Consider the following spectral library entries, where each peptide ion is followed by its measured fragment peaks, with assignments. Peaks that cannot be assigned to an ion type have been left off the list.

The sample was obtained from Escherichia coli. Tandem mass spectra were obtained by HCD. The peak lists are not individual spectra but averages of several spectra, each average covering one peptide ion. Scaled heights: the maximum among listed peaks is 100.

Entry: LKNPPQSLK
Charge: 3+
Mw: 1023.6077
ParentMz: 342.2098
mz_array: [74.060,84.045,84.081,86.097,87.055,101.071,129.102,130.087,147.113,218.632,242.186,260.197,323.172,335.200,347.229,356.229,436.256,453.283,457.276,458.261,475.287,572.341,669.392]
intensity_array: [3,8,27,100,3,9,57,13,23,5,8,4,4,7,10,11,4,3,3,10,4,9,8]
annotation: ["y_1++","Imm-Q-NH3","Imm-K-NH3","Imm-L/I","Imm-N","Imm-Q","y_1-H2O+","y_1-NH3+","y_1+","b_4-NH3++","b_2+","y_2+","internal PPQ","y_6++","y_3+","b_3+","b_4-NH3+","b_4+","y_4-H2O+","y_4-NH3+","y_4+","y_5+","y_6+"]
Posterior probability: 99%

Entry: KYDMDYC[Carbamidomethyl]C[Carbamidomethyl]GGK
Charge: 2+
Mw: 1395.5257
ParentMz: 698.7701
mz_array: [101.108,129.102,130.086,133.043,136.076,147.113,204.134,261.155,274.154,275.138,292.165,407.192,421.185,581.217,653.261,744.280,859.306,990.347,1105.374,1268.437]
intensity_array: [6,100,8,4,26,13,9,12,4,4,6,7,18,14,5,19,11,19,30,28]
annotation: ["a_1+","y_1-H2O+","y_1-NH3+","Imm-C(cam)","Imm-Y","y_1+","y_2+","y_3+","b_2-H2O+","b_2-NH3+","b_2+","b_3+","y_4+","y_5+","b_5+","y_6+","y_7+","y_8+","y_9+","y_10+"]
Posterior probability: 99%

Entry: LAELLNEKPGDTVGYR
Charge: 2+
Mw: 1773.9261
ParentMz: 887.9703
mz_array: [136.076,157.134,175.119,185.129,286.176,314.172,399.262,427.255,595.319,618.307,637.359,674.848,783.421,864.422,879.451,992.517,1121.559,1218.582,1235.605,1331.665,1348.696]
intensity_array: [10,8,13,22,31,69,10,23,24,8,62,8,14,100,10,31,16,10,34,10,14]
annotation: ["Imm-Y","a_2+","y_1+","b_2+","a_3+","b_3+","a_4+","b_4+","y_5+","y_11++","b_6-NH3+","y_12++","b_7+","y_8+","parent-NH3++","y_9+","y_10+","y_11-NH3+","y_11+","y_12-NH3+","y_12+"]
Posterior probability: 99%

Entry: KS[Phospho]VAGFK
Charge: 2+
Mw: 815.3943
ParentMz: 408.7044
mz_array: [72.081,84.081,101.108,120.081,129.102,130.086,147.113,198.123,228.134,276.170,294.181,351.202,359.715,400.191,422.239,425.250,521.308,572.318,590.329]
intensity_array: [16,100,4,12,50,18,19,5,1,1,4,8,9,2,6,3,4,4,14]
annotation: ["Imm-V","Imm-K-NH3","a_1+","Imm-F","y_1-H2O+","y_1-NH3+","y_1+","b_2-H3PO4+","internal VAG","y_2-H2O+","y_2+","y_3+","parent-H3PO4++","parent-NH3++","y_4+","b_5-H3PO4+","y_5+","b_6-H3PO4+","y_6-H3PO4+"]
Posterior probability: 99%